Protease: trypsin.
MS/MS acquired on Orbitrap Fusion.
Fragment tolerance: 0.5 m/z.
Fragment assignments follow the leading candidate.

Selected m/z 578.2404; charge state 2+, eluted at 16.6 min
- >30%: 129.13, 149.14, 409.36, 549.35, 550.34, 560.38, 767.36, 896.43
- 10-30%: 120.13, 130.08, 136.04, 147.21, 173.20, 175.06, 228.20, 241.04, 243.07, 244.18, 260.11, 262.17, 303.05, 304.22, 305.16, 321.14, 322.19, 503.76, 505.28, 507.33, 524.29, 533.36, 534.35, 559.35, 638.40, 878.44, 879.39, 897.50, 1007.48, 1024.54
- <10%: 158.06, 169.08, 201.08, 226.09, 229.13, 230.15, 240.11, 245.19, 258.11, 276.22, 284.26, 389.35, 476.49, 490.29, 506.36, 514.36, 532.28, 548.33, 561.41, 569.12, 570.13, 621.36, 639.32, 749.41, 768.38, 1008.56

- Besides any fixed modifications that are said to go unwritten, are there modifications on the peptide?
  Modifications to report: none.

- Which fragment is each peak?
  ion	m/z
y1 +R	175.06
y2 +S	262.17
y3 +F	409.36
y4 +D	524.29
y5 +N	638.40
y6 +E	767.36
y7 +E	896.43
y8 +Q	1024.54
b2 +MQ	260.11
b3 +E	389.35
y1-NH3	158.06
y4-NH3	507.33
y5-NH3	621.36
y6-H2O	749.41
y7-H2O	878.44
y8-NH3	1007.48
b2-NH3	243.07
a4	490.29
F immonium	120.13
y5 13C	639.32
y6 13C	768.38
y7-H2O 13C	879.39
y7 13C	897.50
y8-NH3 13C	1008.56

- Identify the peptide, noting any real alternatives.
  {"MQEENDFSR": "very high"}

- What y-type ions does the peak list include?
  y1, y2, y3, y4, y5, y6, y7 and y8.

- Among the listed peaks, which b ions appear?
  b2 and b3.